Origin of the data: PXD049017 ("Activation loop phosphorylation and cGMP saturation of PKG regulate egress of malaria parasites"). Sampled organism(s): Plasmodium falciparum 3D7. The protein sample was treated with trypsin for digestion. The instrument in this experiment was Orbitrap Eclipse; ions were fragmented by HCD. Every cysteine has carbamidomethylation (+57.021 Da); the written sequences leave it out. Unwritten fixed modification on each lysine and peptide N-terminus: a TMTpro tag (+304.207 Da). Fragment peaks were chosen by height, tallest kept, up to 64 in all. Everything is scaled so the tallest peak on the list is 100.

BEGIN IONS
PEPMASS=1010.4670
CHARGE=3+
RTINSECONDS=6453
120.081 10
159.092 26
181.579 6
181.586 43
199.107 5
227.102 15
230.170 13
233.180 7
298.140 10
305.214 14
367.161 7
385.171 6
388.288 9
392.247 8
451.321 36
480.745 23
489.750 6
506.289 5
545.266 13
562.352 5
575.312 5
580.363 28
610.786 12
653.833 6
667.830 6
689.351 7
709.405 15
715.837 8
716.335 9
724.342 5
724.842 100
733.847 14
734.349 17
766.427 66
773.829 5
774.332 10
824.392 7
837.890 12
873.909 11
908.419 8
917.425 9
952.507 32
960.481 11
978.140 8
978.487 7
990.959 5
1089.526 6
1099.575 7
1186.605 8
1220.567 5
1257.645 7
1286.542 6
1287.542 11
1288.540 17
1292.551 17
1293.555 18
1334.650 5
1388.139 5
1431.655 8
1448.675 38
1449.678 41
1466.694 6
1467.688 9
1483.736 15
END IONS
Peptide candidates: {"SNS[Phospho]RNDEMLDPEASFWGEEK": 0.98}
Theoretical neutral mass: 3028.3771 Da
Mass error: +0.7 ppm
Intensity explained: 65%
From protein: Apical membrane antigen 1 (PF3D7_1133400, Q7KQK5)
Protein's organism: Plasmodium falciparum
Stretches of unproven order: S3-D10, P11-E12
Interpreted peaks: 120.081 -> immonium F | 159.092 -> immonium W | 199.107 -> internal PE-CO | 227.102 -> internal PE | 298.140 -> internal PEA | 305.214 -> intact tag | 385.171 -> internal PEAS | 392.247 -> b1+ | 451.321 -> y1+ | 480.745 -> b6-H3PO4++ | 506.289 -> b2+ | 545.266 -> b7-H3PO4++ | 562.352 -> y2-H2O+ | 575.312 -> b3-H3PO4+ | 580.363 -> y2+ | 610.786 -> b8-H3PO4++ | 709.405 -> y3+ | 724.842 -> b10-H3PO4++ | 766.427 -> y4+ | 773.829 -> b10++ | 774.332 -> b10++ 13C | 837.890 -> b12-H3PO4++ | 952.507 -> y5+ | 960.481 -> b6-H3PO4+ | 1089.526 -> b7-H3PO4+ | 1099.575 -> y6+ | 1186.605 -> y7+ | 1220.567 -> b8-H3PO4+ | 1257.645 -> y8+ | 1448.675 -> b10-H3PO4+ | 1449.678 -> b10-H3PO4+ 13C | 1483.736 -> y10+